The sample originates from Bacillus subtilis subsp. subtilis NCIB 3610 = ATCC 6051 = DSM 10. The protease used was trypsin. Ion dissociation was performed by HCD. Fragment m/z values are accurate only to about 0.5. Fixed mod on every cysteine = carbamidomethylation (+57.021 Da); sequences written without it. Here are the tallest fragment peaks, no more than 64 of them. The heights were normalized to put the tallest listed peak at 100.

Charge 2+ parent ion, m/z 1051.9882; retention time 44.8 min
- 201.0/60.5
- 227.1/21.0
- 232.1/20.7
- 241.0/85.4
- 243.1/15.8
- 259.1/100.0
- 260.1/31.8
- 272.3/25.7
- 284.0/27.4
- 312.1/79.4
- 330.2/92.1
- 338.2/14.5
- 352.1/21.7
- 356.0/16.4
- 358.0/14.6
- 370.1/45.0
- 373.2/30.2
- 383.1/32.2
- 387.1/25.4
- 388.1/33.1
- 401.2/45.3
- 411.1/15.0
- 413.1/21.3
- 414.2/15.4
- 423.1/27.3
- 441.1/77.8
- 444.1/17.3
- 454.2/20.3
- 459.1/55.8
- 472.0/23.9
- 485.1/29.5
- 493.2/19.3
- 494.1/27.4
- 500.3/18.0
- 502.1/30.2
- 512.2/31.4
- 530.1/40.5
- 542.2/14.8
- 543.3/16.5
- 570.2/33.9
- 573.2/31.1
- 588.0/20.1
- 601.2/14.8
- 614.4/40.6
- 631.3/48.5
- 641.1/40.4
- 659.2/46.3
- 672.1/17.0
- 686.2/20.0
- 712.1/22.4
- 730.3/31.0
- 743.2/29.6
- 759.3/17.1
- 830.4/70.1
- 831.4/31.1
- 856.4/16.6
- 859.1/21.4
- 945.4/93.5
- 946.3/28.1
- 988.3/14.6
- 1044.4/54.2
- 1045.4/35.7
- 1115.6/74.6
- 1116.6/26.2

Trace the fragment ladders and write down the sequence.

The precursor is at m/z 1051.9882, its charge is 2+, and its neutral mass is 2101.962 Da.

y series, reading in from the C-terminus, initial value water plus a proton (19.018):
y ion 373.2: +354.2 = an unresolved gap
y ion 502.1: +128.9 = E
y ion 631.3: +129.2 = E
y ion 759.3: +128.0 = K/Q
y ion 830.4: +71.1 = A
y ion 945.4: +115.0 = D
y ion 1044.4: +99.0 = V
y ion 1115.6: +71.2 = A
Interval from the last y ion to the full peptide (MH+): 987.4 = an unresolved gap

b ions read from the N-terminal end; the starting point is a proton (1.007):
b2 201.0: +200.0 = maybe A + E, or L/I + S, or T + V; order not shown
b3 330.2: +129.2 = E
b4 459.1: +128.9 = E
b5 588.0: +128.9 = E
b6 659.2: +71.2 = A
b7 730.3: +71.1 = A
b9 988.3: +258.0 = a mass that would fit E + E

Partial sequence: {200.0}EEEAA{258.0}AVDA(K/Q)EE{354.2}.

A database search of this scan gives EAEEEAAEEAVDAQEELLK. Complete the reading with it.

200.0: EA, 200.080 by calculation
258.0: EE, 258.085 by calculation
354.2: LLK, 354.263 by calculation
Peptide mass: 2101.954 Da (calculated).

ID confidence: firm, 99%
Peak identities:
| m/z | ion |
|---|---|
| 373.2 | y3 |
| 502.1 | y4 |
| 631.3 | y5 |
| 759.3 | y6 |
| 830.4 | y7 |
| 945.4 | y8 |
| 1044.4 | y9 |
| 1115.6 | y10 |
| 201.0 | b2 |
| 330.2 | b3 |
| 459.1 | b4 |
| 588.0 | b5 |
| 659.2 | b6 |
| 730.3 | b7 |
| 988.3 | b9 |
| 243.1 | y2-NH3 |
| 485.1 | y4-NH3 |
| 312.1 | b3-H2O |
| 441.1 | b4-H2O |
| 570.2 | b5-H2O |
| 641.1 | b6-H2O |
| 831.4 | y7 isotope |
| 946.3 | y8 isotope |
| 1045.4 | y9 isotope |
| 1116.6 | y10 isotope |